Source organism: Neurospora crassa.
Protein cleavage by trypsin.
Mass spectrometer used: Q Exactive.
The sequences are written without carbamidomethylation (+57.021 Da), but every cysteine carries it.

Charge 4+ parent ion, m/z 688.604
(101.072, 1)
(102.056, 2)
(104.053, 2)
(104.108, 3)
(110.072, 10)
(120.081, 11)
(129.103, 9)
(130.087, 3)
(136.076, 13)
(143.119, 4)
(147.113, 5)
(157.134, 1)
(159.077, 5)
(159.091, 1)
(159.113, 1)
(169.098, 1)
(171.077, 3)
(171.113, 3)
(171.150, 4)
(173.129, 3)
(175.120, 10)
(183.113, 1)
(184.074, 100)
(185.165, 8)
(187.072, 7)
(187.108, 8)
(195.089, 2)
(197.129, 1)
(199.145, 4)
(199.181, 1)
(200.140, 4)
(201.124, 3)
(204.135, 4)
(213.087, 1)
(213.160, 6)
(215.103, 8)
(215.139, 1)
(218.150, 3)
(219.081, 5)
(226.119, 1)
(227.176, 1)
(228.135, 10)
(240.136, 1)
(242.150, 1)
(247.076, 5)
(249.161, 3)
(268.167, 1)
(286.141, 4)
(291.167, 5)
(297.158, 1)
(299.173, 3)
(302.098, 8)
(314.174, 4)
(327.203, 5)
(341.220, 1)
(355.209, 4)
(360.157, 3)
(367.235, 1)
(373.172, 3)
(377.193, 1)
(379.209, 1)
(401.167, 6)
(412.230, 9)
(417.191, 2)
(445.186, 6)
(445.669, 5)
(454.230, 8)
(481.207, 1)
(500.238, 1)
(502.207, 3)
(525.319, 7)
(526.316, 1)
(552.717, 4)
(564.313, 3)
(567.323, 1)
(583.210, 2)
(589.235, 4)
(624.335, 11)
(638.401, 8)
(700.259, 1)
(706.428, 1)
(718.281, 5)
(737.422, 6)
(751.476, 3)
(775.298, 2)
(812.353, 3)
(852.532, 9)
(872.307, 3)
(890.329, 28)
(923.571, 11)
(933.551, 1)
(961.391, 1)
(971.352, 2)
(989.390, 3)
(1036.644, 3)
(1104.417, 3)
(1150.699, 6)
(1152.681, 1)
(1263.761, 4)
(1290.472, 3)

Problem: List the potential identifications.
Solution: SGYHGSEGDVDADVVINLATLLLGHAK [confident, 99%]

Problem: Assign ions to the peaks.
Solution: [(147.113, "y1"), (218.150, "y2"), (355.209, "y3"), (412.230, "y4"), (525.319, "y5"), (638.401, "y6"), (751.476, "y7"), (852.532, "y8"), (923.571, "y9"), (1036.644, "y10"), (1150.699, "y11"), (1263.761, "y12"), (526.316, "y15^3"), (445.186, "b4"), (502.207, "b5"), (589.235, "b6"), (718.281, "b7"), (775.298, "b8"), (890.329, "b9"), (445.669, "b9^2"), (989.390, "b10"), (1104.417, "b11"), (552.717, "b11^2"), (1290.472, "b13"), (129.103, "y1-H2O"), (130.087, "y1-NH3"), (200.140, "y2-H2O"), (201.124, "y2-NH3"), (700.259, "b7-H2O"), (872.307, "b9-H2O"), (417.191, "a4"), (286.141, "int(VDA)"), (299.173, "int(NLA)"), (302.098, "int(EGD)"), (314.174, "int(DVV)"), (327.203, "int(VIN)"), (341.220, "int(INL)"), (379.209, "int(LGHA)"), (401.167, "int(EGDV)"), (102.056, "imm E"), (110.072, "imm H"), (136.076, "imm Y")]

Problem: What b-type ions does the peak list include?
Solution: b4, b5, b6, b7, b8, b9, b10, b11 and b13.

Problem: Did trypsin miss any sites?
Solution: Missed cleavages: none.

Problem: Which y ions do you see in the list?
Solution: y1, y2, y3, y4, y5, y6, y7, y8, y9, y10, y11, y12 and y15.